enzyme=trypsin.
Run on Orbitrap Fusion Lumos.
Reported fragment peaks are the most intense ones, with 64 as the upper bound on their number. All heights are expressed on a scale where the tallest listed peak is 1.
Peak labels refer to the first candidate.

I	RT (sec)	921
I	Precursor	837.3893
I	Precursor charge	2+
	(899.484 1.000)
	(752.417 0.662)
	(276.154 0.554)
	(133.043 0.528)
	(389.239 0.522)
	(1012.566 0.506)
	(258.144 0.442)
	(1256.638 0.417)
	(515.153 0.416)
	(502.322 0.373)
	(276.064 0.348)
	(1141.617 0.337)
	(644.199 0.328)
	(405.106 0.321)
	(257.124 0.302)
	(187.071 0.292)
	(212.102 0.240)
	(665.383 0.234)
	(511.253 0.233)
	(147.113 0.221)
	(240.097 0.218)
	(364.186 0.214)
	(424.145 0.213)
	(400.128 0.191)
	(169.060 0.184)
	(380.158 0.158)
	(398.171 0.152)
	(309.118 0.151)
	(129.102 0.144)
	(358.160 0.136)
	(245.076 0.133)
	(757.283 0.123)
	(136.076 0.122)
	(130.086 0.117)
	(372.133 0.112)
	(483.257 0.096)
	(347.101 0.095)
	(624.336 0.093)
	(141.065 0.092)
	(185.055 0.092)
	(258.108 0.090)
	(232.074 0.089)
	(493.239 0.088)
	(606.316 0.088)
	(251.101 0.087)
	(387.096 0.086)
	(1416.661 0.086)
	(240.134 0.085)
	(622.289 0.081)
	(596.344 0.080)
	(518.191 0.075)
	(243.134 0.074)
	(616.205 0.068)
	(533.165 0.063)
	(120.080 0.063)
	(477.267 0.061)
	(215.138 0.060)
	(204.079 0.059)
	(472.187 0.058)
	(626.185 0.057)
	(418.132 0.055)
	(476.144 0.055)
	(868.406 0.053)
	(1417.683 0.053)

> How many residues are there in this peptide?
The peptide has 14 residues.

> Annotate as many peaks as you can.
147.11 [y1], 276.15 [y2], 389.24 [y3], 502.32 [y4], 665.38 [y5], 752.42 [y6], 899.48 [y7], 1012.57 [y8], 1141.62 [y9], 1256.64 [y10], 1416.66 [y11], 187.07 [b2], 258.11 [b3], 533.17 [b5], 129.10 [y1-18], 130.09 [y1-17], 258.14 [y2-18], 169.06 [b2-18], 240.10 [b3-18], 400.13 [b4-18], 515.15 [b5-18], 644.20 [b6-18], 757.28 [b7-18], 204.08 [internal AC(cam)-28], 215.14 [internal EL-28], 232.07 [internal AC(cam)], 243.13 [internal EL], 245.08 [internal DE], 251.10 [internal SY], 276.06 [internal C(cam)D], 347.10 [internal AC(cam)D], 358.16 [internal DEL], 364.19 [internal SYL], 380.16 [internal FSY-18], 387.10 [internal C(cam)DE-18], 398.17 [internal FSY], 405.11 [internal C(cam)DE], 476.14 [internal AC(cam)DE], 477.27 [internal SYLI], 511.25 [internal LFSY], 518.19 [internal C(cam)DEL], 120.08 [imm. F], 133.04 [imm. C(cam)], 136.08 [imm. Y]

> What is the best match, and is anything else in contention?
EGAC(cam)DELFSYLIEK
Conf.: very high
Other candidates: none in contention

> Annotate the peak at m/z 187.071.
For m/z 187.071, the assignment is b2: the first 2 residues (EG), charge 1+.

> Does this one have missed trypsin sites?
There are none.

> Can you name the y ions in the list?
y1, y2, y3, y4, y5, y6, y7, y8, y9, y10 and y11.

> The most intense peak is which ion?
m/z 899.484 is identified as y7, representing the last 7 residues (FSYLIEK), charge 1+.